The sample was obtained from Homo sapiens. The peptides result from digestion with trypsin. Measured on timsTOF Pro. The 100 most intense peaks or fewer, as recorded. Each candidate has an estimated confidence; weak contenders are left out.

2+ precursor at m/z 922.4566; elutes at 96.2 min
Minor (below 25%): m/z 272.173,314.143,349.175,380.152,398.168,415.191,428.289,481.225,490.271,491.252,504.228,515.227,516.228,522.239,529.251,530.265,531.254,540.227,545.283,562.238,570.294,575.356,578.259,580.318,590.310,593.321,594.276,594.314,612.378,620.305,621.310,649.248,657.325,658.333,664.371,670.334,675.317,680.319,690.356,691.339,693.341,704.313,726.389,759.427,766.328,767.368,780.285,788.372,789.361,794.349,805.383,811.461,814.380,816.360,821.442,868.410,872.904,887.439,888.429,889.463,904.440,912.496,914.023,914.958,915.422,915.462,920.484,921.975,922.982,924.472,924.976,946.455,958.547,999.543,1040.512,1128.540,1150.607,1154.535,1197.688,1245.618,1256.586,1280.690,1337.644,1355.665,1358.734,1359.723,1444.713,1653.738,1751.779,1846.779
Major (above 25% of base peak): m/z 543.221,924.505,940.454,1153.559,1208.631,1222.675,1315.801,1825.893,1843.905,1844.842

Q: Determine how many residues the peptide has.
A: Length: 16 residues.

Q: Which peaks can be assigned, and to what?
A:
y4+: 570.294
y5+ +S: 657.325
y7+ +PW: 940.454
y9+ +NV: 1153.559
b4+: 314.143
b5+ +T: 415.191
b6+ +Y: 578.259
b7+ +L: 691.339
b8+ +N: 805.383
b9+ +V: 904.440
b5-NH3+: 398.168
b8-NH3+: 788.372
b9-NH3+: 887.439
b12-H2O+: 1256.586
parent+: 1843.905
y5+ isotope: 658.333

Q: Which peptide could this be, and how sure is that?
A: QGAGTYLNVPWSEFFK, 99%

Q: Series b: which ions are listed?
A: b4, b5, b6, b7, b8 and b9.

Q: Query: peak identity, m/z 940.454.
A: That's y7+ at m/z 940.454, in other words the last 7 residues (PWSEFFK), charge 1+.

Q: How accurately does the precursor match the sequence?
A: Theory gives m/z 922.4543; the error is then +2.5 ppm.